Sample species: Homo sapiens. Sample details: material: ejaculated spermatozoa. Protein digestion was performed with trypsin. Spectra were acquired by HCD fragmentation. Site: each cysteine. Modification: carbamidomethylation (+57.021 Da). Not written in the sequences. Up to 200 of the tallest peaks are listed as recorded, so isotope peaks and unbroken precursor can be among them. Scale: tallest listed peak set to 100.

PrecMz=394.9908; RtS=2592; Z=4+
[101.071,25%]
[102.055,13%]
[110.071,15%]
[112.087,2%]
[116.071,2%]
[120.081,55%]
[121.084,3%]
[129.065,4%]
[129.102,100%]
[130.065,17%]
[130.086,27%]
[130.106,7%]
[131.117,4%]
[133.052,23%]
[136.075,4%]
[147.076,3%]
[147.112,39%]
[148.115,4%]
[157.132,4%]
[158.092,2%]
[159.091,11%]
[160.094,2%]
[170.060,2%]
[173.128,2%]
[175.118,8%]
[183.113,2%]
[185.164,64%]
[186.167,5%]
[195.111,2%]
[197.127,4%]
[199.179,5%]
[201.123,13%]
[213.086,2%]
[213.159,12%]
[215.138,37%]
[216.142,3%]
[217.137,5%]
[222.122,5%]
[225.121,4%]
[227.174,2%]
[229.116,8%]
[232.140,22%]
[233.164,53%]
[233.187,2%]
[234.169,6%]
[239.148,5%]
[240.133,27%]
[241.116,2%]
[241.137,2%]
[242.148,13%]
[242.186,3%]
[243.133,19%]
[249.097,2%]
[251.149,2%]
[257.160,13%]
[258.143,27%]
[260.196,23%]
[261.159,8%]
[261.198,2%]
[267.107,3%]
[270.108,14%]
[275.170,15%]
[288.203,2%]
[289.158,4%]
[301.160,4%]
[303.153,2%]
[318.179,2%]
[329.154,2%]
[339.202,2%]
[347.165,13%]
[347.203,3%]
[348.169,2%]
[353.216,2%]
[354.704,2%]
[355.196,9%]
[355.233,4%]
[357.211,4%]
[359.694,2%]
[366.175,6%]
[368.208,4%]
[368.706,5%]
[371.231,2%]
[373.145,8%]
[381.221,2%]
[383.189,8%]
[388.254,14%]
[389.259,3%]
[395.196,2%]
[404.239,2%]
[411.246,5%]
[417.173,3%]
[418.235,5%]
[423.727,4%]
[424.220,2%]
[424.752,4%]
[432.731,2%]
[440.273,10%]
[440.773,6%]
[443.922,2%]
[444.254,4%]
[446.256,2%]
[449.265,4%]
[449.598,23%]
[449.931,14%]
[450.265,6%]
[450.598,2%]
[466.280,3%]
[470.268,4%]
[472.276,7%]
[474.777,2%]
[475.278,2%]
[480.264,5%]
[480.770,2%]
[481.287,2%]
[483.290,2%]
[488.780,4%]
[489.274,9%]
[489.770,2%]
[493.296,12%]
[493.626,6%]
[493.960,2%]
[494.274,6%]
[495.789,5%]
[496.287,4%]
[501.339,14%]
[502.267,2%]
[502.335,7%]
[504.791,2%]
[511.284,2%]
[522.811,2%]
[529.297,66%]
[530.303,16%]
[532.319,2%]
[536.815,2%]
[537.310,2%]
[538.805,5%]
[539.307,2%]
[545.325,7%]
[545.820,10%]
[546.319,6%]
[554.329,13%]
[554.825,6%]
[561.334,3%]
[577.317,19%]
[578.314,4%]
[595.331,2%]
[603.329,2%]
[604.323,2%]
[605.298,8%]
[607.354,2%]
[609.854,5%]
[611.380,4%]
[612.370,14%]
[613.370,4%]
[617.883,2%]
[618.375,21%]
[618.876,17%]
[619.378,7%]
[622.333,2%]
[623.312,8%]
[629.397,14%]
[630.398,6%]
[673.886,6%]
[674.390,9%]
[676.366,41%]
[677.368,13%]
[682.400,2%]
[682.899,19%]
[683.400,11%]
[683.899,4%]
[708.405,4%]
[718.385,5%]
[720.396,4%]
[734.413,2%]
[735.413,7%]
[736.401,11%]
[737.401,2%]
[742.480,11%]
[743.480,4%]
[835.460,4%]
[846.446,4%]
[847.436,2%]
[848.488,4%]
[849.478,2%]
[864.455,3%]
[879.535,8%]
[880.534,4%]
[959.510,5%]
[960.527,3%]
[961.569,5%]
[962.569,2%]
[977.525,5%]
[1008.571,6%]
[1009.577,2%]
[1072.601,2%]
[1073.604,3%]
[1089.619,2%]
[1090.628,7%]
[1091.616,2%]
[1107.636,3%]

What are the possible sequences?
VIEKVQ(+0.98)HIQLLQK
Confidence: confident

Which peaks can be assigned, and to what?
101.07,imm Q
102.06,imm E
110.07,imm H
129.10,y1-H2O+
130.09,y1-NH3+
130.11,y1-H2O+ iso1
147.11,y1+
148.12,y1+ iso1
185.16,a2+
186.17,a2+ iso1
213.16,b2+
257.16,y2-H2O+
258.14,y2-NH3+
275.17,y2+
339.20,internal EKV-H2O
355.23,internal IQL
357.21,internal EKV
366.18,internal VQ(+0.98)H
371.23,y3-NH3+
388.25,y3+
389.26,y3+ iso1
418.24,b7++
440.27,y7++
440.77,y7++ iso1
474.78,b8++
475.28,b8++ iso1
483.29,internal QLLQ
493.30,y12+++
493.63,y12+++ iso1
493.96,y12+++ iso2
494.27,internal KVQ(+0.98)H
501.34,y4+
504.79,y8++
538.81,b9++
539.31,b9++ iso1
545.82,y9-NH3++
546.32,y9-NH3++ iso1
554.33,y9++
554.83,y9++ iso1
609.85,y10-NH3++
612.37,y5-NH3+
613.37,y5-NH3+ iso1
618.38,y10++
618.88,y10++ iso1
619.38,y10++ iso2
629.40,y5+
630.40,y5+ iso1
673.89,y11-H2O++
674.39,y11-NH3++
682.90,y11++
683.40,y11++ iso1
683.90,y11++ iso2
742.48,y6+
743.48,y6+ iso1
835.46,b7+
879.54,y7+
880.53,y7+ iso1
1008.57,y8+
1009.58,y8+ iso1
1090.63,y9-NH3+
1107.64,y9+

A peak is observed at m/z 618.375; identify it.
The peak at m/z 618.375 comes from y10++, that is, the last 10 residues (KVQHIQLLQK), charge 2+.

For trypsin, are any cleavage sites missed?
The missed-cleavage count is 1, with no cut after K4.